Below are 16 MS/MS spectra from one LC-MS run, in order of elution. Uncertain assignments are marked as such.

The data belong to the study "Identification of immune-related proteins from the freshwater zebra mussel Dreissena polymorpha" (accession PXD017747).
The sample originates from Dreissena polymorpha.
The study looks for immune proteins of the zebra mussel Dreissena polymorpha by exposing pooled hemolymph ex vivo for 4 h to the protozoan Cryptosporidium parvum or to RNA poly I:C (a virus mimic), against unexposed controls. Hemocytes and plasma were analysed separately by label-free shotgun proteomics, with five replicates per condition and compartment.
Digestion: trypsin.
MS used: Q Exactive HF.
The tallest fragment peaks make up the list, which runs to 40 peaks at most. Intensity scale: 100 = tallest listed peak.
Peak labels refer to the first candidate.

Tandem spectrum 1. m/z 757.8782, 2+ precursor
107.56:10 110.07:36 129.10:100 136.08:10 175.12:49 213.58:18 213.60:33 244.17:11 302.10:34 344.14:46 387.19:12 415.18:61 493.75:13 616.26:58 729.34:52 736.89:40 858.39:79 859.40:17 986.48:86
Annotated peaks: 175.12: y1+; 616.26: y5+; 729.34: y6+; 858.39: y7+; 986.48: y8+; 493.75: y8++; 344.14: b3+; 415.18: b4+; 387.19: a4+; 302.10: int DDA; 110.07: imm H
Match: LDDAIKEIGSC[Carbamidomethyl]HR at M+1 (confident)
Share of listed intensity explained: 69%; Backbone bonds with an ion: 7 of 12

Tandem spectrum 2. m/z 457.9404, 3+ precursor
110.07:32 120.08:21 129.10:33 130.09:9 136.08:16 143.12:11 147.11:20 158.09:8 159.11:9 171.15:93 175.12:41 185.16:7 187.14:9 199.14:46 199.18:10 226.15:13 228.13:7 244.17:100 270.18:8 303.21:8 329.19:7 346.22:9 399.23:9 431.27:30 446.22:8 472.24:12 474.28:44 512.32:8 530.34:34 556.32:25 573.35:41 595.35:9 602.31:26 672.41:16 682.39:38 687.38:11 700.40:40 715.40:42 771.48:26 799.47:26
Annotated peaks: 175.12: y1+; 346.22: y2+; 474.28: y3+; 573.35: y4+; 672.41: y5+; 399.23: b3+; 512.32: b4+; 700.40: b6+; 799.47: b7+; 158.09: y1-NH3+; 329.19: y2-NH3+; 556.32: y4-NH3+; 595.35: b5-H2O+; 682.39: b6-H2O+
Match: IRELTSVVQK[Carbamyl]R (fairly confident)
Share of listed intensity explained: 33%; Backbone bonds with an ion: 7 of 10; Source protein: 40S ribosomal protein S3 (DPMN_117223, A0A9D4KPG3)

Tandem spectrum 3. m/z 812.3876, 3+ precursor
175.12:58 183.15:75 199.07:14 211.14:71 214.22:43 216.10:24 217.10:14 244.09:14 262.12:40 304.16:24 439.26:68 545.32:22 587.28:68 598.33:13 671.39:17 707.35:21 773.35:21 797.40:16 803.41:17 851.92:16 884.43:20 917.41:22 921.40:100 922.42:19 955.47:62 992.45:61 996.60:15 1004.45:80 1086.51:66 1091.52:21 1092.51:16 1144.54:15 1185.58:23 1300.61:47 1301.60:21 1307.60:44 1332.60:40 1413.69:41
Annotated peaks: 175.12: y1+; 304.16: y2+; 587.28: y5+; 773.35: y6+; 917.41: y8+; 1004.45: y9+; 1332.60: y12+; 851.92: y15++; 262.12: b2+; 1413.69: b12-NH3+; 707.35: b12-NH3++
Match: FNENQVVRN[Deamidated]SLQSGSWGPEER at M+1 (doubtful); alternatively FNENQVVRNSLQSGSWGPEER at M+2 (doubtful); alternatively FNENQVVRNSLQ[Deamidated]SGSWGPEER at M+1 (doubtful); alternatively FNEN[Deamidated]QVVRNSLQSGSWGPEER at M+1 (doubtful)
The extra dalton could be deamidation or an isotope peak.
Source protein: Galectin (DPMN_127219, A0A9D4H1M0)

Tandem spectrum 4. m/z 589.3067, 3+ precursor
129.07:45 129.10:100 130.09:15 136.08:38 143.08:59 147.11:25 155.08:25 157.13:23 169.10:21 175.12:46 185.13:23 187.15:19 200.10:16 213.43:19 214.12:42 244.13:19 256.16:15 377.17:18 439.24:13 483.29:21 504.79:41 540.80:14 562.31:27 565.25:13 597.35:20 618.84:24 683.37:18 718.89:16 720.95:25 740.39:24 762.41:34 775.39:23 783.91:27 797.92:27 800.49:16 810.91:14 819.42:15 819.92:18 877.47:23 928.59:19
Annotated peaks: 175.12: y1+; 504.79: y7++; 562.31: y8++; 618.84: y9++; 683.37: y10++; 740.39: y11++; 783.91: y12++; 819.42: y13++; 129.07: b2+; 200.10: b3+; 775.39: y12-NH3++; 810.91: y13-NH3++; 136.08: imm Y; 819.92: y13++ isotope
Match: GAASNELDMIVK[Carbamyl]YRR (leaning)

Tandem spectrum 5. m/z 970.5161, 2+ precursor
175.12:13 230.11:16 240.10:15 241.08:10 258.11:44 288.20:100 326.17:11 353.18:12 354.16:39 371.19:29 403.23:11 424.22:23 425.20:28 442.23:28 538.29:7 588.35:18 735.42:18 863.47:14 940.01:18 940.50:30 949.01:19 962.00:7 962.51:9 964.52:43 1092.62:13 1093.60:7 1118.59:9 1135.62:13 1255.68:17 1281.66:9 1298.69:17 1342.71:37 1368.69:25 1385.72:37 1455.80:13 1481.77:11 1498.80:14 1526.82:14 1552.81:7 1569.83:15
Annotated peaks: 175.12: y1+; 288.20: y2+; 403.23: y3+; 588.35: y5+; 735.42: y6+; 863.47: y7+; 964.52: y8+; 1135.62: y9+; 1298.69: y10+; 1385.72: y11+; 1498.80: y12+; 1569.83: y13+; 258.11: b2+; 371.19: b3+; 442.23: b4+; 1118.59: y9-NH3+; 1281.66: y10-NH3+; 1368.69: y11-NH3+; 1481.77: y12-NH3+; 1552.81: y13-NH3+; 240.10: b2-H2O+; 241.08: b2-NH3+; 353.18: b3-H2O+; 354.16: b3-NH3+; 424.22: b4-H2O+; 425.20: b4-NH3+; 538.29: b5-NH3+; 230.11: a2+; 962.00: parent-NH3++; 962.51: parent-NH3++ isotope
Match: QEIALSYK[Carbamyl]TQFGKDLR (fairly confident)
Share of listed intensity explained: 78%; Backbone bonds with an ion: 13 of 15

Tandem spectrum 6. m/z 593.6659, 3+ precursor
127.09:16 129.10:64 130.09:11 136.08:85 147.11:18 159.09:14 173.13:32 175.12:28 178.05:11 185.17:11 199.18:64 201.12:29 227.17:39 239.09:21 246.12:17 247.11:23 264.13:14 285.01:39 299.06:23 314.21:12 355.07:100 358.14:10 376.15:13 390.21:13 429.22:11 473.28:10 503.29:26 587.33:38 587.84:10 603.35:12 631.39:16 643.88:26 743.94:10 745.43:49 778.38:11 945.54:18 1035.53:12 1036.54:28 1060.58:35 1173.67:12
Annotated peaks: 175.12: y1+; 390.21: y3+; 503.29: y4+; 631.39: y5+; 745.43: y6+; 945.54: y8+; 473.28: y8++; 1060.58: y9+; 1173.67: y10+; 587.33: y10++; 643.88: y11++; 743.94: y13++; 376.15: b3-NH3+; 264.13: a2+; 314.21: int TVL; 136.08: imm Y
Match: QYTVLIDSINKIQSR at M+1 (confident)
Share of listed intensity explained: 39%; Backbone bonds with an ion: 10 of 14; Source protein: Uncharacterized protein (DPMN_012850, A0A9D4S3R5)

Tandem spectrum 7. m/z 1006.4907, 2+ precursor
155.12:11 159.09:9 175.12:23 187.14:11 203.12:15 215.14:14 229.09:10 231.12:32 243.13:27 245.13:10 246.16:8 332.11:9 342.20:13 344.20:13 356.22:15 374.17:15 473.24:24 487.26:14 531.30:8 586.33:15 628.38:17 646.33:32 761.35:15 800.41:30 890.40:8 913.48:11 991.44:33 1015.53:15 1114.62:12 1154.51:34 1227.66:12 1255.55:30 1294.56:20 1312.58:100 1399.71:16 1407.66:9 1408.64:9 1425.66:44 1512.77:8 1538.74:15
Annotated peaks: 175.12: y1+; 246.16: y2+; 646.33: y6+; 761.35: y7+; 890.40: y8+; 991.44: y9+; 1154.51: y10+; 1255.55: y11+; 1312.58: y12+; 1425.66: y13+; 1538.74: y14+; 231.12: b2+; 344.20: b3+; 473.24: b4+; 586.33: b5+; 1294.56: y12-H2O+; 1407.66: y13-H2O+; 1408.64: y13-NH3+; 203.12: a2+; 215.14: int IE-CO; 243.13: int IE; 245.13: int MI; 356.22: int IEL; 374.17: int MIE; 487.26: int MIEL
Match: VMIELLGTYTEDNASQAR at M+1 (confident)
Share of listed intensity explained: 75%; Backbone bonds with an ion: 13 of 17; Source protein: Eukaryotic translation initiation factor 3 subunit M (DPMN_000778, A0A9D4MK79)

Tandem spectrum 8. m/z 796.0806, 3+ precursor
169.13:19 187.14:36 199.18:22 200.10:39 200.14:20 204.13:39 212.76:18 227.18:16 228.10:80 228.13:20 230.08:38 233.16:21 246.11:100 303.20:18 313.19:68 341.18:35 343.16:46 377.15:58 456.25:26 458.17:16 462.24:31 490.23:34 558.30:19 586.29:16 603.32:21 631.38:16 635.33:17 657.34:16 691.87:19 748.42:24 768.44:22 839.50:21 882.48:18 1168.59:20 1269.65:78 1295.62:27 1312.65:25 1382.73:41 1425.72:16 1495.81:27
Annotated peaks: -
Match: no confident match

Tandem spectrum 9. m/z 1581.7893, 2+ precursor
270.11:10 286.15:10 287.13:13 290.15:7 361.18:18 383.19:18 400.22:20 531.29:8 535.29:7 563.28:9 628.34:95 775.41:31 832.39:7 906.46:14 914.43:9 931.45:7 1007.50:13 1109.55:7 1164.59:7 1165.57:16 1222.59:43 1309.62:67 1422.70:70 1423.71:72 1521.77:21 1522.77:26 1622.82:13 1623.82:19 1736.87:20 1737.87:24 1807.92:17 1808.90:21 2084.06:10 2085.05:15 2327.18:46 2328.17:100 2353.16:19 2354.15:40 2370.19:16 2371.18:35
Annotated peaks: 286.15: b2+
Match: VWVQNQDYTNQHVYGDLYSSFSGVLLK at M+2 (doubtful); alternatively M[Oxidation]WAFSLAIDLPTYLPTYRPTYRPTDR at M+2 (doubtful)
Different peptides fit this precursor.

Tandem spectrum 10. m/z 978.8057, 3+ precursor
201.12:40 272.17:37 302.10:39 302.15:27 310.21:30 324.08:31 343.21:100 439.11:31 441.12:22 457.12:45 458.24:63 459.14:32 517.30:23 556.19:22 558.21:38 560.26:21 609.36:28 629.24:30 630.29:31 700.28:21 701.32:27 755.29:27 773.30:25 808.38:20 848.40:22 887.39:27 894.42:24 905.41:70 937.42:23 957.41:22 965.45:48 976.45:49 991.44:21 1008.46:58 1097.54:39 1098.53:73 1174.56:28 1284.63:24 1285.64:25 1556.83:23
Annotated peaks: 808.38: y6+; 937.42: y7+; 1008.46: y8+; 201.12: b2+; 560.26: b5+; 991.44: y8-NH3+
Match: SLEETPVIIADISNDESIAEMC[Carbamidomethyl]KQAK[Carbamyl] (doubtful)

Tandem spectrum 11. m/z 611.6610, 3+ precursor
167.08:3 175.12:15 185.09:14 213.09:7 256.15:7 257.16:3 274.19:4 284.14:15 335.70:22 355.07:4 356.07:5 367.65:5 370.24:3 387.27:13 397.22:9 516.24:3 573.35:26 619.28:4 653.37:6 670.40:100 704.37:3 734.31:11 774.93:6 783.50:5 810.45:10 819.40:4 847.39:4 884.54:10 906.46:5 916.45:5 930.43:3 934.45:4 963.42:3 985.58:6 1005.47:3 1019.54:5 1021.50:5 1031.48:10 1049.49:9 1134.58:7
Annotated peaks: -
Match: unassigned

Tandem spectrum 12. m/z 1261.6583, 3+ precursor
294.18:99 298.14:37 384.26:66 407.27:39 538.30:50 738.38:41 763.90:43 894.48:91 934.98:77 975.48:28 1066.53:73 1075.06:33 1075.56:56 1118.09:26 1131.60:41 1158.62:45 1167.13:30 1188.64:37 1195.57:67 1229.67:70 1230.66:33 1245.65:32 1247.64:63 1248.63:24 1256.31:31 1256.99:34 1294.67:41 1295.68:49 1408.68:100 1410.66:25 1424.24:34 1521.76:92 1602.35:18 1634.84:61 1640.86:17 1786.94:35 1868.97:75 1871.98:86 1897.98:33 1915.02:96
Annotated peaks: 294.18: y2+; 407.27: y3+; 538.30: y4+; 738.38: y6+; 894.48: y8+; 1066.53: y10+; 1195.57: y11+; 1408.68: y13+; 1521.76: y14+; 1634.84: y15+; 1868.97: y17+; 934.98: y17++; 384.26: b3+; 1158.62: b10+; 1229.67: b11+; 763.90: b14++; 1786.94: b16+; 1915.02: b17+; 1075.06: b19++; 1131.60: b20++; 1897.98: b17-NH3+; 298.14: int EAP; 1075.56: b19++ isotope
Match: VIK[Carbamyl]VGGERFEAPEALFQPHLINVEGDGVAEMLFK (tentative)

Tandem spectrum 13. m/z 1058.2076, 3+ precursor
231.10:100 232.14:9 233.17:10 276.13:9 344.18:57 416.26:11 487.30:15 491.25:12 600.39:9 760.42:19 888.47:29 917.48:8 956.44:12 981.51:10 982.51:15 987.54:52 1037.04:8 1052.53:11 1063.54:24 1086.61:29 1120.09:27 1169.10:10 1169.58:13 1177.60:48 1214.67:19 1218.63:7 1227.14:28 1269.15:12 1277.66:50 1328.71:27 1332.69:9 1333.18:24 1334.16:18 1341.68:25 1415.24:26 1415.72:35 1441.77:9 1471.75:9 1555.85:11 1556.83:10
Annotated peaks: 232.14: y2+; 416.26: y4+; 487.30: y5+; 600.39: y6+; 760.42: y7+; 888.47: y8+; 987.54: y9+; 1086.61: y10+; 1214.67: y11+; 1328.71: y12+; 1441.77: y13+; 1555.85: y14+; 1063.54: y18++; 1120.09: y19++; 1177.60: y20++; 1227.14: y21++; 1277.66: y22++; 1341.68: y23++; 1415.24: y24++; 1471.75: y25++; 981.51: y25+++; 231.10: b2+; 344.18: b3+; 491.25: b4+; 1169.10: y20-NH3++; 1218.63: y21-NH3++; 1269.15: y22-NH3++; 1332.69: y23-H2O++; 1333.18: y23-NH3++; 1052.53: parent-NH3+++; 276.13: int FQ
Match: TELFQTVDLYEKQNLNQVVQC[Carbamidomethyl]IAALGR, carrying a sodium ion in place of a proton (+21.982 Da) at an undetermined site (fairly confident)
Source protein: Transgelin (DPMN_050046, A0A9D4CG07)

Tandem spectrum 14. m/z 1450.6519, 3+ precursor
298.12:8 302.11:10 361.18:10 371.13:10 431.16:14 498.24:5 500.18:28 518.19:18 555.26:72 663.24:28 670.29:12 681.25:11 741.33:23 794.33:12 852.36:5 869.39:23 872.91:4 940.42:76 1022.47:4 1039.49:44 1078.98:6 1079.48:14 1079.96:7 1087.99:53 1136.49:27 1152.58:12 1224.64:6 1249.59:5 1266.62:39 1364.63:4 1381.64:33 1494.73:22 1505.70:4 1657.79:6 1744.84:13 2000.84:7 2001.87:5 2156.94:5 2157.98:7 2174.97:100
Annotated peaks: 498.24: y10++; 1381.64: y14+; 1494.73: y15+; 1136.49: b9+; 1364.63: y14-NH3+
Match: HLELM[Oxidation]EEHTYGNFNFQQDEEEDTIGDTLSVSSSTGQSR at M+3 (tentative)

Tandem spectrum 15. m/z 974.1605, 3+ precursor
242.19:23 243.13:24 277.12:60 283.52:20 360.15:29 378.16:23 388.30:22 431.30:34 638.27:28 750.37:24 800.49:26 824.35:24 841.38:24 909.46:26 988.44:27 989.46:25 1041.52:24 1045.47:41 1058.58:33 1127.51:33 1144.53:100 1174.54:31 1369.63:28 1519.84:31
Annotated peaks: 431.30: y3+; 800.49: y7+; 1058.58: y9+; 841.38: b6+; 988.44: b7+; 1045.47: b8+; 1144.53: b9+; 638.27: b5-NH3+; 824.35: b6-NH3+; 1127.51: b9-NH3+; 1369.63: b11-NH3+; 243.13: int LE; 277.12: int EF; 360.15: int FET-H2O; 378.16: int FET
Match: QHNFQWFGVLEFETVEEAQAVLK[Carbamyl]K (tentative)

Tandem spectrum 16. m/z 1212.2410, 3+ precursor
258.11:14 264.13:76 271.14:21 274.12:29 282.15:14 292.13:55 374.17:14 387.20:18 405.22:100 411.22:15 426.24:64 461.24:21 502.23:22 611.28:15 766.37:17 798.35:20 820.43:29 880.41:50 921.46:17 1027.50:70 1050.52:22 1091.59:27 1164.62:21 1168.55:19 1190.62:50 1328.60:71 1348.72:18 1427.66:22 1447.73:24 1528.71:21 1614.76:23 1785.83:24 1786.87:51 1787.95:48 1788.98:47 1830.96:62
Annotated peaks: 766.37: y7+; 880.41: y8+; 1027.50: y9+; 1328.60: y11+; 1427.66: y12+; 1528.71: y13+; 1785.83: y15+; 1614.76: y27++; 292.13: b2+; 405.22: b3+; 282.15: y5-H2O++; 274.12: b2-H2O+; 387.20: b3-H2O+; 264.13: a2+; 258.11: int QE; 374.17: int PEF; 502.23: int PEFQ
Match: QYLPEFQFTPFHQAIQETVDWFNANYATAR at M+2 (tentative); alternatively QYLPEFQFTPFHQ[Deamidated]AIQETVDWFNANYATAR at M+1 (doubtful); alternatively QYLPEFQ[Deamidated]FTPFHQAIQETVDWFNANYATAR at M+1 (doubtful); alternatively QYLPEFQFTPFHQAIQ[Deamidated]ETVDWFNANYATAR at M+1 (doubtful)
The extra dalton could be deamidation or an isotope peak.
Source protein: GDP-L-fucose synthase (DPMN_046022, A0A9D4D7M2)